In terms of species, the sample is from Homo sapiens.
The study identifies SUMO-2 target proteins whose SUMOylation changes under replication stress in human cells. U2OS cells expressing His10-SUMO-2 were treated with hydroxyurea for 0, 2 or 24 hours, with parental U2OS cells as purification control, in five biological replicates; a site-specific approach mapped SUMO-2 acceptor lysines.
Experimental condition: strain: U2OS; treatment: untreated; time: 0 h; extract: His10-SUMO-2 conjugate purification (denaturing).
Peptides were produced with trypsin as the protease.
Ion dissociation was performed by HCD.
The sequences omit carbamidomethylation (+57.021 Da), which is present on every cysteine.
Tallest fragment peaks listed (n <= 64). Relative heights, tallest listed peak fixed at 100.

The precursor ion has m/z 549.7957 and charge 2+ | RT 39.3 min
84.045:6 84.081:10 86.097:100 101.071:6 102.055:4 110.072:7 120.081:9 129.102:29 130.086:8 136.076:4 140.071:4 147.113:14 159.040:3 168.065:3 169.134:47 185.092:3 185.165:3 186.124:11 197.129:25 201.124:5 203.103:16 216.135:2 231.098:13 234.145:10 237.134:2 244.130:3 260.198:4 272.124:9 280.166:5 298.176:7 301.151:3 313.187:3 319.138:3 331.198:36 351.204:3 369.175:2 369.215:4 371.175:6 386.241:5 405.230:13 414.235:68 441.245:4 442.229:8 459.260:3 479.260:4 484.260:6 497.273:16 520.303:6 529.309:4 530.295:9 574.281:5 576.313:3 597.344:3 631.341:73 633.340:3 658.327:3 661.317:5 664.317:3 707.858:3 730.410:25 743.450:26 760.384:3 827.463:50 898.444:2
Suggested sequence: (+43.01)-DIPVTAQPSK, confident, 99%
Mods: carbamylation on the N-terminus
Formula: C47H79N13O17
Theoretical neutral mass: 1097.5717 Da
Precursor error: +4.7 ppm
Backbone bonds with an ion: 9 of 9
Protein: TP53-binding protein 1 (TP53BP1, Q12888)
Residues: 235-244
Protein's organism: Homo sapiens
Order not fixed by the main ion series: none
Labelled peaks: {"147.113": "y1 +K", "234.145": "y2 +S", "331.198": "y3 +P", "459.260": "y4 +Q", "530.295": "y5 +A", "631.341": "y6 +T", "730.410": "y7 +V", "827.463": "y8 +P", "414.235": "y8^2+", "159.040": "b1 +(+43.01)-D", "272.124": "b2 +I", "369.175": "b3 +P", "129.102": "y1-H2O", "130.086": "y1-NH3", "216.135": "y2-H2O", "313.187": "y3-H2O", "441.245": "y4-H2O", "442.229": "y4-NH3", "405.230": "y8-H2O^2+", "244.130": "a2", "169.134": "int PV-CO", "185.092": "int PS", "197.129": "int PV", "201.124": "int VT", "280.166": "int PVT-H2O", "298.176": "int PVT", "301.151": "int TAQ", "369.215": "int PVTA", "497.273": "int PVTAQ", "84.045": "imm. Q-NH3", "84.081": "imm. K-NH3", "86.097": "imm. L/I", "101.071": "imm. Q"}